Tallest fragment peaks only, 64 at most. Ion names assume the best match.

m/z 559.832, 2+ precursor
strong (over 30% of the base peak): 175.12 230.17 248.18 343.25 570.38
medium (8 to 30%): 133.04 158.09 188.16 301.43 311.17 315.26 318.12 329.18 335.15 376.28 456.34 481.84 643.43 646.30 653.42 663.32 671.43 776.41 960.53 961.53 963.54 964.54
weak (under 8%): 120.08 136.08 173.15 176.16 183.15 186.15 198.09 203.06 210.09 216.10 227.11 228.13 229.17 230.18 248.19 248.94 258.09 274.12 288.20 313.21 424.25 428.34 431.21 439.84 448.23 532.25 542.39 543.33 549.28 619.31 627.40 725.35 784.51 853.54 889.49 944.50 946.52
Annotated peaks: 175.12 = y1, 335.15 = y2, 448.23 = y3, 549.28 = y4, 663.32 = y5, 776.41 = y6, 343.25 = b1, 456.34 = b2, 570.38 = b3, 671.43 = b4, 784.51 = b5, 158.09 = y1-17, 318.12 = y2-17, 431.21 = y3-17, 532.25 = y4-17, 646.30 = y5-17, 653.42 = b4-18, 315.26 = a1, 428.34 = a2, 542.39 = a3, 643.43 = a4, 198.09 = internal NT-18, 216.10 = internal NT, 228.13 = internal LN, 274.12 = internal LC[Carbamidomethyl], 311.17 = internal LNT-18, 329.18 = internal LNT, 133.04 = C(cam) immonium, 230.17 = whole tag
Top candidate: [TMT6plex]-LLNTLC[Carbamidomethyl]R
Posterior probability: 90%
Alternative assignments: [TMT6plex]-ILNTLC[Carbamidomethyl]R (10%)
The sequence fits with Ile and with Leu.
Elemental formula: C45[13C]4H88N13[15N]O13S | Explained intensity: 67% | Precursor neutral mass: 1117.649 Da

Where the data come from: The sample comes from Mus musculus. Recorded for this sample: run type: fraction series; material: hippocampus; time: 12 months of age; extract: RIPA-insoluble fraction (8 M urea, 2% SDS); tmt mix: wild type and N40K transgenic; fraction: 29. Protease: trypsin. How were the spectra acquired? On Q Exactive HF, using HCD.